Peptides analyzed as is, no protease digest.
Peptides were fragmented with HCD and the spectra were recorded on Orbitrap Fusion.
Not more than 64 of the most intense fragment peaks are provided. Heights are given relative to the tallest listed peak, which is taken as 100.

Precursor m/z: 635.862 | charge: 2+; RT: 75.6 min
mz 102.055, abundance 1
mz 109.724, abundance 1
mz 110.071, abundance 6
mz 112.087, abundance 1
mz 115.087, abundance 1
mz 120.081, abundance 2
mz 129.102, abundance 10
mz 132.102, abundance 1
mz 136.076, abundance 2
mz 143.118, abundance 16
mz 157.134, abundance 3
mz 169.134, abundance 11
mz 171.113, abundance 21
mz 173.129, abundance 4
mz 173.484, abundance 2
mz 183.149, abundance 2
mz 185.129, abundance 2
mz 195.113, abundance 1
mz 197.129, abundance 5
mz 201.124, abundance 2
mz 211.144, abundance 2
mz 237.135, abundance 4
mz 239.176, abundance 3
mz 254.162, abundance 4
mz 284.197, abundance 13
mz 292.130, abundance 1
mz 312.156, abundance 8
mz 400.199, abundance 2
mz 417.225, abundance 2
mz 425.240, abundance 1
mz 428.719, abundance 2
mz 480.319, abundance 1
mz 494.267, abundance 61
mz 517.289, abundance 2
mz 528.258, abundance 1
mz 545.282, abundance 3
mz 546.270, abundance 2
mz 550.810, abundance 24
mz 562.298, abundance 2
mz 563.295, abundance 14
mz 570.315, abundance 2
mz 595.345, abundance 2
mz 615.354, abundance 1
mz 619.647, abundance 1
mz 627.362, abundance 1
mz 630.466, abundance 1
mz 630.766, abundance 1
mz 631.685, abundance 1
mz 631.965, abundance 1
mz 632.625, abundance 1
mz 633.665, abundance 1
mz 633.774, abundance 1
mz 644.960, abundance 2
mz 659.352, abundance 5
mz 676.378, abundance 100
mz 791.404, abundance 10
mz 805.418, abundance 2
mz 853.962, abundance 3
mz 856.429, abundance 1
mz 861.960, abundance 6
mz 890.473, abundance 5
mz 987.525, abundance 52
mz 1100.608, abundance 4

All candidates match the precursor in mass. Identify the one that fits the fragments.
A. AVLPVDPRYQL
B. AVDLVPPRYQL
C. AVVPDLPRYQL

A. Matched b and y ions by option: 13 for A, 7 for B and 7 for C.

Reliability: 99%
Identified fragments: [(112.087, "immonium R-NH3"), (132.102, "y(1)"), (136.076, "immonium Y"), (143.118, "a(2)"), (169.134, "PV-CO internal"), (171.113, "b(2)"), (183.149, "LP-CO internal"), (197.129, "PV internal"), (211.144, "LP internal"), (254.162, "PR internal"), (284.197, "b(3)"), (292.130, "YQ internal"), (312.156, "PVD internal"), (417.225, "PRY internal"), (425.240, "LPVD internal"), (480.319, "b(5)"), (494.267, "y(8)++"), (545.282, "PRYQ internal"), (550.810, "y(9)++"), (562.298, "y(4)-NH3"), (570.315, "b(10)++"), (595.345, "b(6)"), (659.352, "y(5)-NH3"), (676.378, "y(5)"), (791.404, "y(6)"), (890.473, "y(7)"), (987.525, "y(8)"), (1100.608, "y(9)")]